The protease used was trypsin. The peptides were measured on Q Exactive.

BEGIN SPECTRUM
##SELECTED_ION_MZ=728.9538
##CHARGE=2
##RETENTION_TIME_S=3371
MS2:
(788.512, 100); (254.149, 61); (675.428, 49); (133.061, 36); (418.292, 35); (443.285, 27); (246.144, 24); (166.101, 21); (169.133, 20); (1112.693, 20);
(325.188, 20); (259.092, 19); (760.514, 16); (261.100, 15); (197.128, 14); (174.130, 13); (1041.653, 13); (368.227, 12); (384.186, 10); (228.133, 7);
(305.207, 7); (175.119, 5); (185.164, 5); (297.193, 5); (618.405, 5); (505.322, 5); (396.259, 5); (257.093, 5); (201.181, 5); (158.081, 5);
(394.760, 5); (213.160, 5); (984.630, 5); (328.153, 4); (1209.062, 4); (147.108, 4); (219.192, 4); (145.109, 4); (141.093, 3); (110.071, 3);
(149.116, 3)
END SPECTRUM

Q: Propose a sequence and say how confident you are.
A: (itraq8)-ISLGLPVGAVIN (very strong, 99%)

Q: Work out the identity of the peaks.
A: 133.061 is y(1) | 169.133 is PV-CO internal | 185.164 is VI-CO internal | 197.128 is PV internal | 213.160 is VI internal | 228.133 is y(2)-H2O | 246.144 is y(2) | 254.149 is PVG internal | 418.292 is b(1) | 505.322 is b(2) | 618.405 is b(3) | 675.428 is b(4) | 760.514 is a(5) | 788.512 is b(5) | 984.630 is b(7) | 1041.653 is b(8) | 1112.693 is b(9)

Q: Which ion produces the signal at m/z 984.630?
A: The ion at m/z 984.630 is b(7), corresponding to the first 7 residues (ISLGLPV), charge 1+.

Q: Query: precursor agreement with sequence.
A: Calculated m/z 728.9557 implies an error of -2.6 ppm.